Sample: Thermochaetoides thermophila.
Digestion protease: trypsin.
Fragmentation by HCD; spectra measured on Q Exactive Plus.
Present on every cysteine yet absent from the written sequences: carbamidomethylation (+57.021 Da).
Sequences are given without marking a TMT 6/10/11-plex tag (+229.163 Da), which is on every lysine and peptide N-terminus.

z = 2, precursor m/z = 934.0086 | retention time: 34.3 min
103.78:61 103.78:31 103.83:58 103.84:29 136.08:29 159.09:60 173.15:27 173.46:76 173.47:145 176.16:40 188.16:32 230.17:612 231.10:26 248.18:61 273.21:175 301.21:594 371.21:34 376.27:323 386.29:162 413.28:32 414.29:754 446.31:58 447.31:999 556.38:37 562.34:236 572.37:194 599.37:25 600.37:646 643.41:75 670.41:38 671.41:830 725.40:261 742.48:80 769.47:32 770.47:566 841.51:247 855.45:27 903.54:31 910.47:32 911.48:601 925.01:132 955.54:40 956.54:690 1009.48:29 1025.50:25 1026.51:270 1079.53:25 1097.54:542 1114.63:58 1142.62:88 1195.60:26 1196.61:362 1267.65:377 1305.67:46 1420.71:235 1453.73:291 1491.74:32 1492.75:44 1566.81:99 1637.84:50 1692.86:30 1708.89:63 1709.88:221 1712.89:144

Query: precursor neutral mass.
1866.003 Da, i.e. (m/z − 1.00728) × 2.

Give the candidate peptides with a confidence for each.
ALWAVADWYDAK
Chance of being right: 0.99

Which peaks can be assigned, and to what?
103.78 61 none
103.78 31 none
103.83 58 none
103.84 29 none
136.08 29 imm. Y
159.09 60 imm. W
173.15 27 none
173.46 76 none
173.47 145 none
176.16 40 none
188.16 32 none
230.17 612 whole tag
231.10 26 none
248.18 61 none
273.21 175 a1
301.21 594 b1
371.21 34 internal LWA
376.27 323 y1
386.29 162 a2
413.28 32 none
414.29 754 b2
446.31 58 none
447.31 999 y2
556.38 37 none
562.34 236 y3
572.37 194 a3
599.37 25 none
600.37 646 b3
643.41 75 a4
670.41 38 none
671.41 830 b4
725.40 261 y4
742.48 80 a5
769.47 32 none
770.47 566 b5
841.51 247 b6
855.45 27 none
903.54 31 none
910.47 32 none
911.48 601 y5
925.01 132 precursor-H2O^2
955.54 40 none
956.54 690 b7
1009.48 29 y6-NH3
1025.50 25 none
1026.51 270 y6
1079.53 25 y7-H2O
1097.54 542 y7
1114.63 58 a8
1142.62 88 b8
1195.60 26 none
1196.61 362 y8
1267.65 377 y9
1305.67 46 b9
1420.71 235 b10
1453.73 291 y10
1491.74 32 b11
1492.75 44 b11 M+1
1566.81 99 y11
1637.84 50 none
1692.86 30 none
1708.89 63 none
1709.88 221 none
1712.89 144 none

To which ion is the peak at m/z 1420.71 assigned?
m/z 1420.71 is b10: the first 10 residues (ALWAVADWYD), charge 1+.

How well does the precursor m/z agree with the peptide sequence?
The error is -3.0 ppm relative to the theoretical m/z of 934.0114.

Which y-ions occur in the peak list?
y1, y2, y3, y4, y5, y6, y7, y8, y9, y10 and y11.

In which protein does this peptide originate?
NAD-dependent epimerase/dehydratase domain-containing protein (CTHT_0053440, G0SDY4, Chaetomium thermophilum), residues 226 to 237.